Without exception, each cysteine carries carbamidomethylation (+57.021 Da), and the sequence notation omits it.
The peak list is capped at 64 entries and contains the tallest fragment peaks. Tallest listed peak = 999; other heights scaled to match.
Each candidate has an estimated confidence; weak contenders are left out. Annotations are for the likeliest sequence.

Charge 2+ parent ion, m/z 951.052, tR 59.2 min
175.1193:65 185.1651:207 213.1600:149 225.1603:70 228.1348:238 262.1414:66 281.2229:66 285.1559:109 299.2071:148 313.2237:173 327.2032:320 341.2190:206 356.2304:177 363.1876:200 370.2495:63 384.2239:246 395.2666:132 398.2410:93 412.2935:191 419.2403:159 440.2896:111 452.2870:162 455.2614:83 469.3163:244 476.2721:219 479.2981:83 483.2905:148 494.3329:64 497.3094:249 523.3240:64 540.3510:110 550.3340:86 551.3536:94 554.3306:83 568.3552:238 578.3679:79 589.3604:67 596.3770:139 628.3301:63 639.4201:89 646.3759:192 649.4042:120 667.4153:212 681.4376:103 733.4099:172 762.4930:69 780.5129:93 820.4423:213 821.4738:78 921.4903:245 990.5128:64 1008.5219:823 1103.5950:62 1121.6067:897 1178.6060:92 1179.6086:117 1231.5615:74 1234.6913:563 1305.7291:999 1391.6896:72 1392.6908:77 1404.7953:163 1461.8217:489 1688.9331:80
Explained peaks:
y13 1305.7291
y11 1121.6067
y10 1008.5219
y12 1234.6913
y15 1461.8217
b4 327.2032
b6 497.3094
y9 921.4903
a6 469.3163
int LGG 228.1348
y4 476.2721
y8 820.4423
b8 667.4153
a2 185.1651
int LGGL 341.2190
y3 363.1876
y6 646.3759
a5 412.2935
y7 733.4099
y14 1404.7953
b2 213.1600
a4 299.2071
b7 596.3770
b8-H2O 649.4042
b5 440.2896
int GGLG 285.1559
a8 639.4201
b6-H2O 479.2981
y18 1688.9331
b7-H2O 578.3679
b9-H2O 762.4930
y5 589.3604
y2 262.1414
y10-H2O 990.5128
y11-H2O 1103.5950
Ranking:
- VLGGLGVAIISTSSGLLTDK | 99%
PTMs: none
Backbone bonds with an ion: 16 of 19
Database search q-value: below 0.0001
Source protein: Small ribosomal subunit protein uS8 (rpsH, Q0RRQ7)
Position in protein: 101-120
Taxon: Frankia alni
Neutral mass: 1900.089 Da

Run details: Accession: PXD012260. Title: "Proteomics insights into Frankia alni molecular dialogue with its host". Species sampled: Frankia alni ACN14a. Sample details: strain: ACN14a. The peptides come from proteins digested with trypsin. Note that the instrument was Q Exactive.